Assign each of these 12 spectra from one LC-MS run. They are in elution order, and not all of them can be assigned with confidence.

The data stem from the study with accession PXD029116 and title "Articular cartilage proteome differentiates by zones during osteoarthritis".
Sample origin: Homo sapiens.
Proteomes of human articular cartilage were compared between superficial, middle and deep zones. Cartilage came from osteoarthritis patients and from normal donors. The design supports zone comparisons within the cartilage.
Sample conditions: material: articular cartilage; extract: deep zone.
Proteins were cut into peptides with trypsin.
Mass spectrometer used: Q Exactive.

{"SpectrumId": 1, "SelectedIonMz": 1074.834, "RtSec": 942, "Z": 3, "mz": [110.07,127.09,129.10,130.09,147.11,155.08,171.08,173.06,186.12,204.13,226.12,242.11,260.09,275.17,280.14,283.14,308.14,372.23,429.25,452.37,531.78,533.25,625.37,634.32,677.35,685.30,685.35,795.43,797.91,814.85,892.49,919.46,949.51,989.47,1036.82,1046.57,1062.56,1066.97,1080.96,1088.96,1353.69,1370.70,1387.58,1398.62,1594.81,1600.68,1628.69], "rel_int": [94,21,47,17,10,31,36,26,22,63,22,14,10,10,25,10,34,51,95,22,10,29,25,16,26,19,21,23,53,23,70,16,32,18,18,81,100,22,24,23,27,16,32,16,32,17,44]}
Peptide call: DGSP[Oxidation]GGKGDRGENGSP[Oxidation]GAP[Oxidation]GAPGHP[Oxidation]GPP[Oxidation]GPVGPAGK
ID confidence: 25%
Not ruled out: DGSP[Oxidation]GGKGDRGENGSP[Oxidation]GAP[Oxidation]GAP[Oxidation]GHPGPP[Oxidation]GPVGPAGK, probability 5%; something unlisted, probability 70%
The peaks do not settle the modification site.
Neutral mass: 3221.480 Da
Labelled peaks, assuming the first:
y1 147.11
y2 204.13
y3 275.17
y4 372.23
y5 429.25
y7 625.37
y9 795.43
y10 892.49
y11 949.51
y12 1062.56
y12++ 531.78
y15 1353.69
y15++ 677.35
y18 1594.81
y18++ 797.91
b2 173.06
b3 260.09
b15 1387.58
b18 1628.69
b18++ 814.85
b24++ 1080.96
y1-H2O 129.10
y1-NH3 130.09
y2-H2O 186.12
internal PG-CO 127.09
internal PG 155.08
internal P[Oxidation]G 171.08
internal GAP 226.12
internal P[Oxidation]GA 242.11
internal GAPG 283.14
internal GHP[Oxidation] 308.14
internal P[Oxidation]GAPGH 533.25
imm. H 110.07

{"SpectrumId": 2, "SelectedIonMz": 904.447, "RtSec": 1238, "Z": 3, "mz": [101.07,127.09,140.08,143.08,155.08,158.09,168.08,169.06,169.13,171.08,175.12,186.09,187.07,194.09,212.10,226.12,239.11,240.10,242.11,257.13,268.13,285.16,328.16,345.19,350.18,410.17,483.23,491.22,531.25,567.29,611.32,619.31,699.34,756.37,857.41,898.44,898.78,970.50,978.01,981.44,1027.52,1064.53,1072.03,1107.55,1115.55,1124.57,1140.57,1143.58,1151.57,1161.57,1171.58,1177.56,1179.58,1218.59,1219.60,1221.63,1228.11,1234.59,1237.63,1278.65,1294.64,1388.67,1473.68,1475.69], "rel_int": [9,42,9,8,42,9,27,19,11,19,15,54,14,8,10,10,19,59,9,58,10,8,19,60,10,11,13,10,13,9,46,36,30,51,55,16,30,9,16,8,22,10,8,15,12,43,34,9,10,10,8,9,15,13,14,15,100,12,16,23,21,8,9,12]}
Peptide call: QGAP[Oxidation]GASGDRGPP[Oxidation]GPVGPPGLTGPAGEP[Oxidation]GR
ID confidence: 45%
Not ruled out: QGAP[Oxidation]GASGDRGPPGPVGPP[Oxidation]GLTGPAGEP[Oxidation]GR, probability 10%; something unlisted, probability 45%
The peaks do not settle the modification site.
Neutral mass: 2710.319 Da
Labelled peaks, assuming the first:
y1 175.12
y3 345.19
y5 531.25
y7 699.34
y7++ 350.18
y8 756.37
y9 857.41
y10 970.50
y11 1027.52
y12 1124.57
y13 1221.63
y13++ 611.32
y14 1278.65
y21++ 978.01
y24++ 1107.55
y26++ 1171.58
y27++ 1228.11
b2 186.09
b3 257.13
y3-NH3 328.16
y27-NH3++ 1219.60
b2-H2O 168.08
b2-NH3 169.06
b3-H2O 239.11
b3-NH3 240.10
b5-NH3 410.17
b17-NH3 1473.68
a1 101.07
a2 158.09
parent-H2O+++ 898.44
parent-NH3+++ 898.78
internal GP-CO 127.09
internal P[Oxidation]G-CO 143.08
internal GP 155.08
internal P[Oxidation]G 171.08
internal GE 187.07
internal GPA 226.12
internal GAP[Oxidation] 242.11
internal GPP[Oxidation] 268.13

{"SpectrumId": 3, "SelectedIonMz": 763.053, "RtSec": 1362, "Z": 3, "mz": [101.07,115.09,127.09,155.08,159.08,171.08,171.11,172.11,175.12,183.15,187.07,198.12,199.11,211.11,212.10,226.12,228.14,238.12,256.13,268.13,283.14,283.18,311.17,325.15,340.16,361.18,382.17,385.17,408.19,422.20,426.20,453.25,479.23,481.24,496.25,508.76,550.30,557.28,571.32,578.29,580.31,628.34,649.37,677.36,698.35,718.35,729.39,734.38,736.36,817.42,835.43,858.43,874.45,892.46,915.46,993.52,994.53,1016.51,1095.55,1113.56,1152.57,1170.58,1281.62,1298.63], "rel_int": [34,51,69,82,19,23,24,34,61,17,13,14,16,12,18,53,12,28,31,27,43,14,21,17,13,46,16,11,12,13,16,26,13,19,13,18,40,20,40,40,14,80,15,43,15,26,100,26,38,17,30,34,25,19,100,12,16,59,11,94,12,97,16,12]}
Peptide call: TGPP[Oxidation]GPGGVVGPQGPTGETGPIGER
ID confidence: 70%
Not ruled out: something unlisted, probability 30%
Neutral mass: 2286.137 Da
Labelled peaks:
y1 175.12
y3 361.18
y5 571.32
y6 628.34
y7 729.39
y8 858.43
y9 915.46
y10 1016.51
y11 1113.56
y11++ 557.28
y12 1170.58
y13 1298.63
y14++ 698.35
b2 159.08
b3 256.13
b5 426.20
b9 736.36
b10 835.43
b11 892.46
y11-H2O 1095.55
y12-H2O 1152.57
y13-NH3 1281.62
b3-H2O 238.12
b5-H2O 408.19
b9-H2O 718.35
b10-H2O 817.42
b11-H2O 874.45
a3 228.14
internal GP-CO 127.09
internal GP 155.08
internal P[Oxidation]G 171.08
internal IG 171.11
internal GE 187.07
internal PQ-CO 198.12
internal PT 199.11
internal PP[Oxidation] 211.11
internal GPG 212.10
internal PQ 226.12
internal GPP[Oxidation] 268.13
internal GPQ 283.14
internal PGGV 311.17
internal GPP[Oxidation]G 325.15
internal GPQG 340.16
internal P[Oxidation]GPGG 382.17
internal PTGE 385.17
internal PP[Oxidation]GPG 422.20
internal PP[Oxidation]GPGG 479.23
internal PQGPT 481.24
imm. Q 101.07

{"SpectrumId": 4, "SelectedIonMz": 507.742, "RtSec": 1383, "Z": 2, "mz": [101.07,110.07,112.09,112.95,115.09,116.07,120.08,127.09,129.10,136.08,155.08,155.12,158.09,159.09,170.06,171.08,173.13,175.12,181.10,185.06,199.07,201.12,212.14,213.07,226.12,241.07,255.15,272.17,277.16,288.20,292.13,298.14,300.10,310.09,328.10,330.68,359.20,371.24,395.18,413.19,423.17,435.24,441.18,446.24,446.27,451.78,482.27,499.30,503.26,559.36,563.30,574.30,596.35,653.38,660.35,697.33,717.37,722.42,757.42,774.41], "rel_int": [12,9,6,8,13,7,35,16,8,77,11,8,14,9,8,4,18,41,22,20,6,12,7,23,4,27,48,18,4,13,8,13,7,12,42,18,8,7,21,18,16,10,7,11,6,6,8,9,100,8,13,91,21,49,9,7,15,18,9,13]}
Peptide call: C[Pyro-carbamidomethyl]PSLAGSSPR
ID confidence: 75%
Not ruled out: something unlisted, probability 25%
Neutral mass: 1013.469 Da
Labelled peaks:
y1 175.12
y2 272.17
y3 359.20
y4 446.24
y5 503.26
y6 574.30
y8 774.41
b2 241.07
b3 328.10
b4 441.18
y1-NH3 158.09
y2-NH3 255.15
b3-H2O 310.09
b4-H2O 423.17
a2 213.07
a3 300.10
a4 413.19
internal SL-CO 173.13
internal SL 201.12
imm. R-NH3 112.09

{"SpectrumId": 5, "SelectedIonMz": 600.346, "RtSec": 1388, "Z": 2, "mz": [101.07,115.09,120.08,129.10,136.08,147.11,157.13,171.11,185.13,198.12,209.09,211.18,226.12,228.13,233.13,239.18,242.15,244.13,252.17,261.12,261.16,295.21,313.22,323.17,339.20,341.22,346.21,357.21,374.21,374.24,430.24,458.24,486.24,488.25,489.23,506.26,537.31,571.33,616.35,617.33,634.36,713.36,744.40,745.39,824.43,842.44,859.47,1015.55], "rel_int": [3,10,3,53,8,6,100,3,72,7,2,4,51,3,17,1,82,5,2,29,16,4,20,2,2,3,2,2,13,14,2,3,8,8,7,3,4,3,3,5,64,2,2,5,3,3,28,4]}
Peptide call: AIGVPQPYLNK
ID confidence: 99%
Source protein: Cartilage intermediate layer protein 1 (CILP, O75339); Neutral mass: 1198.677 Da; Peptide ends: one end was not made by the enzyme
Labelled peaks:
y1 147.11
y2 261.16
y3 374.24
y4 537.31
y5 634.36
y7 859.47
y7++ 430.24
y9 1015.55
b2 185.13
b3 242.15
b4 341.22
y1-H2O 129.10
y2-NH3 244.13
y3-NH3 357.21
y5-NH3 617.33
y6-NH3 745.39
y7-NH3 842.44
a2 157.13
a4 313.22
internal IG 171.11
internal PQ-CO 198.12
internal PQ 226.12
internal LN 228.13
internal PY-CO 233.13
internal PY 261.12
internal PQP 323.17
internal PYL 374.21
internal PQPY 486.24
internal PYLN 488.25
internal PQPYLN 713.36
imm. Q 101.07
imm. Y 136.08

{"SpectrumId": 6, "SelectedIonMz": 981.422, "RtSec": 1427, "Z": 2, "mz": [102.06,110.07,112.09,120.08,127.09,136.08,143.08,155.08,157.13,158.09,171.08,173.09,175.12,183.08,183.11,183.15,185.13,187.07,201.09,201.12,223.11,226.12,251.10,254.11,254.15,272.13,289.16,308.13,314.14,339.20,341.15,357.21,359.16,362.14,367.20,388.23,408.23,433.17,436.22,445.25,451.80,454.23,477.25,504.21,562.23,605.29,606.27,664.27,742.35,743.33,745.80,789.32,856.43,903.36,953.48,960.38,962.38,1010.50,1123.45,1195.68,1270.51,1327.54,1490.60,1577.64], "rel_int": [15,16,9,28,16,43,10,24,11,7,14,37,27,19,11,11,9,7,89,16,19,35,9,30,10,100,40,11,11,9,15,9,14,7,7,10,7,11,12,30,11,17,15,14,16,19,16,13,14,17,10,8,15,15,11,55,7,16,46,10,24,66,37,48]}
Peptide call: none found
Neutral mass: 1960.829 Da

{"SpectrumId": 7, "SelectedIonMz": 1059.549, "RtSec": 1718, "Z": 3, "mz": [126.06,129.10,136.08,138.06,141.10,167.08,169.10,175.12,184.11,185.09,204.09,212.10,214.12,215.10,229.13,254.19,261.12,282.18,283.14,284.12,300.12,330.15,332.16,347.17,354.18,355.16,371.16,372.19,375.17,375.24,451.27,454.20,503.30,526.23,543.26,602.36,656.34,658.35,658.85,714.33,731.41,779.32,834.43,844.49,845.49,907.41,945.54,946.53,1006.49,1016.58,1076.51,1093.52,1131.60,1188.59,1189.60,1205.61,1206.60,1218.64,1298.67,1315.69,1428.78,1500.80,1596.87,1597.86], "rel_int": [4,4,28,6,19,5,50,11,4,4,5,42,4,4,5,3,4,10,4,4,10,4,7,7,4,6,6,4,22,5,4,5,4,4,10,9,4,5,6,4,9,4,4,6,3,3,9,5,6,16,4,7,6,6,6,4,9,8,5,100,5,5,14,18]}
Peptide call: VNSAYQ[Deamidated]DKVSLPNYPAIPSDATLEVQSLR
ID confidence: 85%
Not ruled out: VN[Deamidated]SAYQDKVSLPNYPAIPSDATLEVQSLR, probability 5%
The peaks do not settle the modification site.
Source protein: Aggrecan core protein (ACAN, P16112); Neutral mass: 3175.625 Da
Labelled peaks, assuming the first:
y1 175.12
y3 375.24
y4 503.30
y5 602.36
y6 731.41
y7 844.49
y8 945.54
y9 1016.58
y10 1131.60
y11 1218.64
y12 1315.69
y12++ 658.35
y13 1428.78
y15 1596.87
b2 214.12
b4 372.19
b7 779.32
b8 907.41
b9 1006.49
b10 1093.52
b11 1206.60
y12-NH3 1298.67
b3-H2O 283.14
b3-NH3 284.12
b4-H2O 354.18
b4-NH3 355.16
b11-H2O 1188.59
internal PA-CO 141.10
internal PS-H2O 167.08
internal PA 169.10
internal PN-CO 184.11
internal PS 185.09
internal PN 212.10
internal YP 261.12
internal PAI 282.18
internal PSD 300.12
internal YPA 332.16
internal PSDA 371.16
internal PNY 375.17
internal PNYPA 543.26
internal PNYPAI 656.34
imm. Y 136.08
y12++ isotope 658.85
b11-H2O isotope 1189.60
y15 isotope 1597.86

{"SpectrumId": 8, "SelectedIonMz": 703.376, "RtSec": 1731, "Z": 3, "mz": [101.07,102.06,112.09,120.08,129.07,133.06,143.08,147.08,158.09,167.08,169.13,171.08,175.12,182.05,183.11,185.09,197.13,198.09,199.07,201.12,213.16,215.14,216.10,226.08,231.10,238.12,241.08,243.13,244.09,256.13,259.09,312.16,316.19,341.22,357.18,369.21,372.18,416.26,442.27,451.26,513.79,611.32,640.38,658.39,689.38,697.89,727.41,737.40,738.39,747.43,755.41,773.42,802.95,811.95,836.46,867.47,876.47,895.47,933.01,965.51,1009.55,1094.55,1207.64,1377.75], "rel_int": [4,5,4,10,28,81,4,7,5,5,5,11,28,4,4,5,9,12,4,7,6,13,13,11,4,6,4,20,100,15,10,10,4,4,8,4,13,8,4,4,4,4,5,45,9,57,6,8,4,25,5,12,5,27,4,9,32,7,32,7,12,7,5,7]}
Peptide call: N[Deamidated]QLEEVPSALPRN[Deamidated]LEQLR
ID confidence: 65%
Not ruled out: NQ[Deamidated]LEEVPSALPRN[Deamidated]LEQLR, probability 35%
The peaks do not settle the modification site.
Source protein: Prolargin (PRELP, P51888); Neutral mass: 2107.106 Da
Labelled peaks, assuming the first:
y1 175.12
y3 416.26
y5 658.39
y6 773.42
y8++ 513.79
y12++ 697.89
y13++ 747.43
y14++ 811.95
y15++ 876.47
y16++ 933.01
b2 244.09
b3 357.18
y1-NH3 158.09
y5-H2O 640.38
y6-H2O 755.41
y8-NH3 1009.55
y12-NH3 1377.75
y12-NH3++ 689.38
y14-H2O++ 802.95
y15-H2O++ 867.47
b2-H2O 226.08
a2 216.10
internal PS-H2O 167.08
internal VP-CO 169.13
internal PS 185.09
internal VP 197.13
internal LE-CO 215.14
internal EE-CO 231.10
internal PSA-H2O 238.12
internal EE-H2O 241.08
internal LE 243.13
internal PSA 256.13
internal EE 259.09
internal PSAL 369.21
internal LEE 372.18
internal PRN[Deamidated]LE 611.32
imm. Q 101.07
imm. E 102.06
imm. R-NH3 112.09

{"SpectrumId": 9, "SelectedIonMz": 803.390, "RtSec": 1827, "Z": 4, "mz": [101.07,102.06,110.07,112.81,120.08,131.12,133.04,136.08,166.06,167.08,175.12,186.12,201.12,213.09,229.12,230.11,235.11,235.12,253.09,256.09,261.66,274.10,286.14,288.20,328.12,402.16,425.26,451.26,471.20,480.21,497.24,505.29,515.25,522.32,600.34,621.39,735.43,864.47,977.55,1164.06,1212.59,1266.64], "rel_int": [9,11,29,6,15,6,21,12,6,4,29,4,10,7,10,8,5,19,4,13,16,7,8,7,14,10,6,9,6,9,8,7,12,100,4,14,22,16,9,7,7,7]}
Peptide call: IN[Deamidated]GTQIC[Carbamidomethyl]PN[Deamidated]DLVAFHDFSSDLENVPHLR
ID confidence: 60%
Not ruled out: IN[Deamidated]GTQIC[Carbamidomethyl]PNDLVAFHDFSSDLENVPHLR as its M+1 isotope, probability 30%
The 1 Da shift has two readings: isotope or deamidation.
Source protein: Prolargin (PRELP, P51888); Neutral mass: 3209.531 Da
Labelled peaks, assuming the first:
y1 175.12
y2 288.20
y3 425.26
y4 522.32
y4++ 261.66
y5 621.39
y6 735.43
y7 864.47
y8 977.55
y11 1266.64
b2 229.12
b3 286.14
b5 515.25
y4-NH3 505.29
b5-H2O 497.24
a2 201.12
internal PN[Deamidated] 213.09
internal TQ 230.11
internal FS 235.11
internal PH 235.12
internal HD 253.09
internal N[Deamidated]GT-H2O 256.09
internal N[Deamidated]GT 274.10
internal PN[Deamidated]D 328.12
internal N[Deamidated]GTQ 402.16
internal AFHD 471.20
imm. Q 101.07
imm. E 102.06
imm. H 110.07
imm. F 120.08
imm. C(cam) 133.04

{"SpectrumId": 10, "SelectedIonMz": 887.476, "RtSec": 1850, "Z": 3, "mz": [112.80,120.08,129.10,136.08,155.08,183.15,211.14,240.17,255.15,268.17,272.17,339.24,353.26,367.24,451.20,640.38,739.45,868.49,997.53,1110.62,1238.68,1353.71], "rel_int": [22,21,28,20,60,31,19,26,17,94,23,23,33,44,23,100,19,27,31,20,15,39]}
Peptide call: LPGLVFLYM[Oxidation]EKN[Deamidated]QLEEVPSALPR
ID confidence: 85%
Not ruled out: LPGLVFLYM[Oxidation]EKNQ[Deamidated]LEEVPSALPR, probability 5%
Source protein: Prolargin (PRELP, P51888); Neutral mass: 2659.406 Da
Labelled peaks, assuming the first:
y2 272.17
y6 640.38
y7 739.45
y8 868.49
y9 997.53
y10 1110.62
y11 1238.68
y12 1353.71
b2 211.14
b3 268.17
y2-NH3 255.15
a2 183.15
a3 240.17
internal PG 155.08
internal PGLV 367.24
imm. F 120.08
imm. Y 136.08

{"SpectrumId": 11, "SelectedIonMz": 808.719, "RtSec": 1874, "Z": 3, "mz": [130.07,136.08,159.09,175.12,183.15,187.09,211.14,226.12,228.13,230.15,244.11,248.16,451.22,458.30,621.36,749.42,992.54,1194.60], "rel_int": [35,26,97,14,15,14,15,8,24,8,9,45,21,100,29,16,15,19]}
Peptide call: GGLDWC[Carbamidomethyl]NAGWLSDGSVQYPITK
ID confidence: 90%
Source protein: Hyaluronan and proteoglycan link protein 1 (HAPLN1, P10915); Neutral mass: 2423.135 Da
Labelled peaks:
y2 248.16
y4 458.30
y5 621.36
y6 749.42
y9 992.54
y11 1194.60
b3 228.13
y2-H2O 230.15
internal PI-CO 183.15
internal PI 211.14
internal GW 244.11
imm. Y 136.08
imm. W 159.09

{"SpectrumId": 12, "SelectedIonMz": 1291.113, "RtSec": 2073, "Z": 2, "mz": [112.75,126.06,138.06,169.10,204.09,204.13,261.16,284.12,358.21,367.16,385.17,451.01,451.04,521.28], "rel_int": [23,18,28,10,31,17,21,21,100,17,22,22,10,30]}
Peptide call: PADTLESPGEWTTWFNIDYPGGK
ID confidence: 90%
Source protein: Cartilage intermediate layer protein 1 (CILP, O75339); Neutral mass: 2580.211 Da
Labelled peaks:
y2 204.13
y3 261.16
y4 358.21
y5 521.28
b2 169.10
b3 284.12
b4 385.17
b4-H2O 367.16